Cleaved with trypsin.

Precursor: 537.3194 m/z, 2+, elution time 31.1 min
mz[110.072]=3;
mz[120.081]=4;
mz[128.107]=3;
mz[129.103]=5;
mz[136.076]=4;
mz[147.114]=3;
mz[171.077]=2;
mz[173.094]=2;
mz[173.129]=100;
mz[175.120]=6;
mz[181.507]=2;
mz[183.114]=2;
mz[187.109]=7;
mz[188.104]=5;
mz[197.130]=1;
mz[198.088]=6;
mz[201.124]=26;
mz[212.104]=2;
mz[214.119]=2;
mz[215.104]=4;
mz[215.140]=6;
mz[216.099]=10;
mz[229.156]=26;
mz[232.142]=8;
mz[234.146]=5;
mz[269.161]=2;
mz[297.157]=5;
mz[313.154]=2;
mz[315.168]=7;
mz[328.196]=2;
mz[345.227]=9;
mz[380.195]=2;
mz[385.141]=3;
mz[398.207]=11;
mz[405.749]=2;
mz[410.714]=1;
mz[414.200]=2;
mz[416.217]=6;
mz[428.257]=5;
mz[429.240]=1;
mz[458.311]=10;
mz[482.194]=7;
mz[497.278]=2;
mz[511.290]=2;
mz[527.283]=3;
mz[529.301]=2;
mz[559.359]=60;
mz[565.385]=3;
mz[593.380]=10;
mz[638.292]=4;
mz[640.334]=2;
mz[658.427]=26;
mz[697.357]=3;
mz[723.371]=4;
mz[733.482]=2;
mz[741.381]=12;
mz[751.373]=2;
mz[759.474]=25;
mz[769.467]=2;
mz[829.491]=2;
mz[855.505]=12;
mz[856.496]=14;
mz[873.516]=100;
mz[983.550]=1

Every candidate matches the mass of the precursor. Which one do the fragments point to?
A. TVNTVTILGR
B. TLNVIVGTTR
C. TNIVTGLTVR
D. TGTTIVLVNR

TVNTVTILGR, labeled A. b and y ions that find a matching peak: 11 for A, 3 for B, 4 for C and 1 for D.

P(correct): 0.99
Marked peaks: a2 (173.129) | y1 (175.120) | b2-H2O (183.114) | internal-NT-CO (188.104) | internal-TI-H2O (197.130) | internal-NT-H2O (198.088) | b2 (201.124) | internal-VN (214.119) | internal-TI (215.140) | internal-NT (216.099) | y2 (232.142) | b3-H2O (297.157) | b3 (315.168) | y3-NH3 (328.196) | y3 (345.227) | b4-H2O (398.207) | b4 (416.217) | y8-H2O++ (428.257) | y4 (458.311) | b5-H2O (497.278) | y5 (559.359) | y6 (658.427) | y7 (759.474) | y8-H2O (855.505) | y8-NH3 (856.496) | y8 (873.516)